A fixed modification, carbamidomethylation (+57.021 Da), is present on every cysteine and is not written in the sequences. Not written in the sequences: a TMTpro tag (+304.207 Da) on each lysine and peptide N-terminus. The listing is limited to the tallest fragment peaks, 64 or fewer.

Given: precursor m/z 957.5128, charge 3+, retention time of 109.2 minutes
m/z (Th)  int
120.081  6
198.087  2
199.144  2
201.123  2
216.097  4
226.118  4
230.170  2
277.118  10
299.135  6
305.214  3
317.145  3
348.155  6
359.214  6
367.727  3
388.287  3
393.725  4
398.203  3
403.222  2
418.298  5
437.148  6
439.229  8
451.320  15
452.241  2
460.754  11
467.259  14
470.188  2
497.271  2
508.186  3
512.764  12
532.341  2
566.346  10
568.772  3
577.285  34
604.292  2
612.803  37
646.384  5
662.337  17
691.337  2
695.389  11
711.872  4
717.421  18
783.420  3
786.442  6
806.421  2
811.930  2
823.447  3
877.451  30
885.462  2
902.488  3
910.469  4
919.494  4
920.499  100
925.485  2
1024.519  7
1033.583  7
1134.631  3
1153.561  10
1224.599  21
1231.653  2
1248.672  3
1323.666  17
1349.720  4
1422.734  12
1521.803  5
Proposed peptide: INNACFEAVVVTNTIPQEDK - confident, 99%
Modified residues: only the fixed ones
Elemental formula: C113[13C]14H206N28[15N]4O40S
Calculated monoisotopic mass: 2869.5141 Da
Precursor error: +0.9 ppm
Explained intensity: 67%
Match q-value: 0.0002
Source protein: Ribose-phosphate pyrophosphokinase 1 (PRPS1, P60891)
Protein positions: 261-280
Organism: Homo sapiens
Neutral mass: 2869.517 Da
Stretches of unproven order: none
Fragment assignments:
| m/z | ion |
|---|---|
| 120.081 | F immonium |
| 198.087 | internal TN-H2O |
| 199.144 | internal VV |
| 201.123 | internal VT |
| 216.097 | internal TN |
| 226.118 | internal PQ |
| 277.118 | internal FE |
| 299.135 | internal TNT-H2O |
| 305.214 | cleaved tag |
| 317.145 | internal TNT |
| 348.155 | internal FEA |
| 403.222 | y4-H2O++ |
| 418.298 | b1+ |
| 437.148 | internal CFE |
| 451.320 | y1+ |
| 452.241 | y5-NH3++ |
| 460.754 | y5++ |
| 470.188 | internal PQED |
| 508.186 | internal ACFE |
| 532.341 | b2+ |
| 566.346 | y2+ |
| 646.384 | b3+ |
| 695.389 | y3+ |
| 717.421 | b4+ |
| 806.421 | y4-NH3+ |
| 823.447 | y4+ |
| 877.451 | b5+ |
| 902.488 | y5-H2O+ |
| 920.499 | y5+ |
| 1024.519 | b6+ |
| 1033.583 | y6+ |
| 1134.631 | y7+ |
| 1153.561 | b7+ |
| 1224.599 | b8+ |
| 1231.653 | y8-NH3+ |
| 1248.672 | y8+ |
| 1323.666 | b9+ |
| 1349.720 | y9+ |
| 1422.734 | b10+ |
| 1521.803 | b11+ |

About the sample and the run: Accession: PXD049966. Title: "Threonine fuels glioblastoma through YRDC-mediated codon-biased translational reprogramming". The sample analysed here came from Homo sapiens. Recorded for this sample: strain: GSC456; material: glioblastoma stem cells; health: glioblastoma; fraction: 04. Proteins were proteolysed with trypsin. Fragmentation was carried out by HCD, with Orbitrap Fusion Lumos as the instrument.